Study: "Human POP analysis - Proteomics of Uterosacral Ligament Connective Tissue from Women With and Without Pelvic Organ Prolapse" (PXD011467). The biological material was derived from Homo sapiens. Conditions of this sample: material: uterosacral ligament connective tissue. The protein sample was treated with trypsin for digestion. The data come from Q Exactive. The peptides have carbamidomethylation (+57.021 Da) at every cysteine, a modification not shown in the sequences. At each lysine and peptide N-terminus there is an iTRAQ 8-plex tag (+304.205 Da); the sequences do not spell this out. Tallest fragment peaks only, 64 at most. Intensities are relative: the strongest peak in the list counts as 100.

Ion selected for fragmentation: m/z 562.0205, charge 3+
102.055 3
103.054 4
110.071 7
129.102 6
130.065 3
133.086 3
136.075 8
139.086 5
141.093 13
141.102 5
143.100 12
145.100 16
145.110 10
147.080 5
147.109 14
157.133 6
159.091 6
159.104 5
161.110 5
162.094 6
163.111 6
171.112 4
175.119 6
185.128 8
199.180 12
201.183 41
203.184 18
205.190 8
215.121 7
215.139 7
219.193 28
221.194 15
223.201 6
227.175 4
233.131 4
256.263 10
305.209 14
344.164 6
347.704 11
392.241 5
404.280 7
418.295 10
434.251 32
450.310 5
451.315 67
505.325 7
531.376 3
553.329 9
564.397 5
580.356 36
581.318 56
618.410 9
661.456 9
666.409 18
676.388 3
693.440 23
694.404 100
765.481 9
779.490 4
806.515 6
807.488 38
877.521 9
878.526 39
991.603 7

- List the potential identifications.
  EFLIALLEK
Assignment confidence: very high

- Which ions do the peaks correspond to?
  102.055 -> imm. E, 157.133 -> internal IA-CO, 185.128 -> internal IA, 199.180 -> internal LI-CO, 227.175 -> internal LI, 305.209 -> whole tag, 434.251 -> b1, 451.315 -> y1, 553.329 -> a2, 580.356 -> y2, 581.318 -> b2, 666.409 -> a3, 676.388 -> b3-H2O, 693.440 -> y3, 694.404 -> b3, 779.490 -> a4, 806.515 -> y4, 807.488 -> b4, 878.526 -> b5, 991.603 -> b6

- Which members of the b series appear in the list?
  b1, b2, b3, b4, b5 and b6.

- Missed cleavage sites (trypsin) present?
  The peptide contains none.

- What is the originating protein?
  DnaJ homolog subfamily C member 13 (DNAJC13, O75165), residues 2001 to 2009.

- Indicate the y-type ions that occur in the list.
  y1, y2, y3 and y4.